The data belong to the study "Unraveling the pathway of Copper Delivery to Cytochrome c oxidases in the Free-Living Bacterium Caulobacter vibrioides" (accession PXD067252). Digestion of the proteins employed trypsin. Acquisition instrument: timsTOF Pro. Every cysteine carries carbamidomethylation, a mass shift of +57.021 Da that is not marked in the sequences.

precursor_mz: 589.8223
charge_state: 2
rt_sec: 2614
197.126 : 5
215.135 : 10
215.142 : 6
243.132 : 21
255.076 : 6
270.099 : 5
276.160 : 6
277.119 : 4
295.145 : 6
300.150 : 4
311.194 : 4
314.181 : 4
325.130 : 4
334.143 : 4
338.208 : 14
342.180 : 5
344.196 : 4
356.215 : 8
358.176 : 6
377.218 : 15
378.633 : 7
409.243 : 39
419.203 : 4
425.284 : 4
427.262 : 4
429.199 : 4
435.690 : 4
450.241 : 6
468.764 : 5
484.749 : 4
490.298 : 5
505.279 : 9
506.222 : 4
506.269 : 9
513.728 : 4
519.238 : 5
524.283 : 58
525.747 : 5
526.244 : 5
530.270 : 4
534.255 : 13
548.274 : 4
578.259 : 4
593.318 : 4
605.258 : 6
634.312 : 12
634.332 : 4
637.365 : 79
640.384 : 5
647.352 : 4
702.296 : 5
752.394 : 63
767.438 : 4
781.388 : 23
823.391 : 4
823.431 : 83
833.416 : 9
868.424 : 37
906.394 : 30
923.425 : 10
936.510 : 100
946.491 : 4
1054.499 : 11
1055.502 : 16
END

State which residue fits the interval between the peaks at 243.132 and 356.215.
The interval measures 113.083 and matches leucine or isoleucine (L/I), residue mass 113.084.

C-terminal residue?
R, arginine.

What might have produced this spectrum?
ELLADLFTTR
Conf.: confident
Lower-ranked matches: nothing close

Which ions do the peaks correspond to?
a(2) = 215.142; b(2) = 243.132; b(3)-18 = 338.208; b(3) = 356.215; y(3) = 377.218; b(4)-18 = 409.243; b(4) = 427.262; y(8)^2 = 468.764; y(4)-18 = 506.269; y(4) = 524.283; y(5) = 637.365; y(6) = 752.394; y(7) = 823.431; y(8) = 936.510

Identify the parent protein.
Polysaccharide biosynthesis protein (CCNA_02361, A0A0H3C9M2), residues 213 to 222.

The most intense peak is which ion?
Ion y(8) is the peak at m/z 936.510: the last 8 residues (LADLFTTR), charge 1+.

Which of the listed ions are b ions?
b2, b3 and b4.